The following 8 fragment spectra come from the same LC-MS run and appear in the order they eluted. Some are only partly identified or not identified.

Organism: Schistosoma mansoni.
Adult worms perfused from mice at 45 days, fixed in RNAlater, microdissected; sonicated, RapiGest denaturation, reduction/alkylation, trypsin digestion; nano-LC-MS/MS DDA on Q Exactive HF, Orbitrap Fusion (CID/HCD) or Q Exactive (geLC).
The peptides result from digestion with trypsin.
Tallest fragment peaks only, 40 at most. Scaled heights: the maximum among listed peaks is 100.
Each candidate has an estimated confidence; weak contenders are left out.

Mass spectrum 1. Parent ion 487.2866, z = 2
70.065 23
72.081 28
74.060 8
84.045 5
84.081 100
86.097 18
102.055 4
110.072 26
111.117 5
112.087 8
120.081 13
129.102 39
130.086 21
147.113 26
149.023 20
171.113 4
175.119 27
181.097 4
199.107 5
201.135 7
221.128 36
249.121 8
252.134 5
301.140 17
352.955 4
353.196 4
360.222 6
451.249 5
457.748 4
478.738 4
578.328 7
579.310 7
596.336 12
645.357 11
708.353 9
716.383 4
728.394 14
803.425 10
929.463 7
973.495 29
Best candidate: KSVPATSGVK (confidence 60%)
Fragment matches:
  70.065 imm P
  72.081 imm V
  74.060 imm T
  84.081 imm K-NH3
  129.102 y1-H2O
  130.086 y1-NH3
  147.113 y1
  199.107 b2-NH3
  728.394 b8

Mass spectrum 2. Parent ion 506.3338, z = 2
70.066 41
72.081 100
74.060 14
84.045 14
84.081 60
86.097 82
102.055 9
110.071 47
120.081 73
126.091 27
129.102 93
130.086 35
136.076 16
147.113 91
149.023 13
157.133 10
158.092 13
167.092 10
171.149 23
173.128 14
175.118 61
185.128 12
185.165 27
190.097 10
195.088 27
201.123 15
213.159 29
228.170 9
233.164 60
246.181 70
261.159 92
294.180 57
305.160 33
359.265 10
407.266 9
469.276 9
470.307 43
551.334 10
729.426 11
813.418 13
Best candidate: no confident match

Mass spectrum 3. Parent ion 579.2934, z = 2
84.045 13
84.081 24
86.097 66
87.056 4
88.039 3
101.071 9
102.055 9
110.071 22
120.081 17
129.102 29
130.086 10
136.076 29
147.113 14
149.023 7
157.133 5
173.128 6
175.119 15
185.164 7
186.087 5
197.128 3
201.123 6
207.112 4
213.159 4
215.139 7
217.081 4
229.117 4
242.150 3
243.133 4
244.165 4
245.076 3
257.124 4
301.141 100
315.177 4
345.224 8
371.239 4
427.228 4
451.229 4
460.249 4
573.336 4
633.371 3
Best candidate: none found

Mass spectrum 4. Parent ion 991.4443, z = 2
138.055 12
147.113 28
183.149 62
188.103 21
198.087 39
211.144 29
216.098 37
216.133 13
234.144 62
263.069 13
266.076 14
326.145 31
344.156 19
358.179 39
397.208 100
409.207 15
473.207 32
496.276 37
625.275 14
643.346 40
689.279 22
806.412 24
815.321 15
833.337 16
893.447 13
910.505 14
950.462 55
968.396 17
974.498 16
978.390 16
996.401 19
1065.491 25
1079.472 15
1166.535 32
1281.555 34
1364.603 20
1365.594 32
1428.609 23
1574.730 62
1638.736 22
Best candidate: unidentified

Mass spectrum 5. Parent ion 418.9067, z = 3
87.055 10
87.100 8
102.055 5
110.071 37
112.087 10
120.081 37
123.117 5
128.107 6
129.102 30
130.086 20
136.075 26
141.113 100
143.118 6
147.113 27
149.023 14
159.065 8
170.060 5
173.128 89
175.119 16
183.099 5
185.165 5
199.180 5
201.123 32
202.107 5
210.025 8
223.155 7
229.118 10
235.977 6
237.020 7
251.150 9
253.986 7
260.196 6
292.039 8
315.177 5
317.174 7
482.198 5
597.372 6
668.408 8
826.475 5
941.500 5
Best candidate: TFSHRKHTIK (confidence 55%); else TVRITGEHTIK (confidence 5%)
The fragments do not clearly separate these candidates.
Fragment matches for the first candidate:
  110.071 imm H
  112.087 imm R-NH3
  120.081 imm F
  129.102 y1-H2O
  130.086 y1-NH3
  147.113 y1
  260.196 y2

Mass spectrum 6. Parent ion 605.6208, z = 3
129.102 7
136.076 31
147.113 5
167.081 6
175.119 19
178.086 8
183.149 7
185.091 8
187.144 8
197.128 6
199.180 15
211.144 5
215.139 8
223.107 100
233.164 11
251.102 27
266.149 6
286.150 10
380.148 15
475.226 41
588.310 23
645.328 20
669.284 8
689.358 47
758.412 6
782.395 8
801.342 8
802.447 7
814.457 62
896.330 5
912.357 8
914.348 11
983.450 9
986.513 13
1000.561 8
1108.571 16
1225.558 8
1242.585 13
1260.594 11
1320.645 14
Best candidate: no reliable match

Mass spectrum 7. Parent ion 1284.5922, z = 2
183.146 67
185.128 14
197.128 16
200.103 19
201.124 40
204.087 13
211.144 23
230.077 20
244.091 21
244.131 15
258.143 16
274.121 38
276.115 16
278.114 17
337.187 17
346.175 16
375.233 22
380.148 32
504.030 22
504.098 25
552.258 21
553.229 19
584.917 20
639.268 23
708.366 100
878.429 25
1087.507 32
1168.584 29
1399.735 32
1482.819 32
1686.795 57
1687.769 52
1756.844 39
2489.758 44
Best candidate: DNQQIIRQGDPGDEM(ox)FFVEEGK (confidence 50%)
Fragment matches:
  230.077 b2
  708.366 y6
  1168.584 b10

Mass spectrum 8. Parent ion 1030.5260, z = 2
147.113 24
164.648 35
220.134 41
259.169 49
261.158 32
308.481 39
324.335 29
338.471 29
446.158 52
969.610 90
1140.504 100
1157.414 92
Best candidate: unidentified